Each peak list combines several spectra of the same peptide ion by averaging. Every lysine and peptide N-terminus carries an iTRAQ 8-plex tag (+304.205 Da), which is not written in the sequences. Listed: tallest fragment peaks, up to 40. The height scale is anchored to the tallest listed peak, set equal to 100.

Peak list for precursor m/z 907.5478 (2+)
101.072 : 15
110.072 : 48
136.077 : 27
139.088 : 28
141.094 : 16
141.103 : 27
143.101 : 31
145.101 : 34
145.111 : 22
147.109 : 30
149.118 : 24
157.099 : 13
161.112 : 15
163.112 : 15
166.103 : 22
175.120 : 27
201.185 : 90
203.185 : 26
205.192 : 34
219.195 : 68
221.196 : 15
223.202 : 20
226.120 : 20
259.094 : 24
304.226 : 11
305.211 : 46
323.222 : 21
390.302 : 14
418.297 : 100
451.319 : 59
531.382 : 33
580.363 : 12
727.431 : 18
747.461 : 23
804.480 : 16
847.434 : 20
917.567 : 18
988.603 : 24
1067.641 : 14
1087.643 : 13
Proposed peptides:
1. LITDGLAVFEK, confident, 99%
Mods: only the fixed ones
Formula: C70[13C]14H140N18[15N]2O23
Share of listed intensity explained: 33%
Bonds covered: 9 of 10
Protein match: Aerobic respiration control sensor protein ArcB (arcB, P0AEC3)
Location: 681-691
Organism: Escherichia coli
Stretches of unproven order: T3-D4
Matched peaks:
| m/z | ion |
|---|---|
| 418.297 | b1 |
| 451.319 | y1 |
| 305.211 | intact tag |
| 531.382 | b2 |
| 988.603 | b7 |
| 747.461 | b4 |
| 727.431 | y3 |
| 917.567 | b6 |
| 804.480 | b5 |
| 390.302 | a1 |
| 1067.641 | y7 |
| 580.363 | y2 |

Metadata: The sample analysed here came from Escherichia coli. Dissociation method: HCD.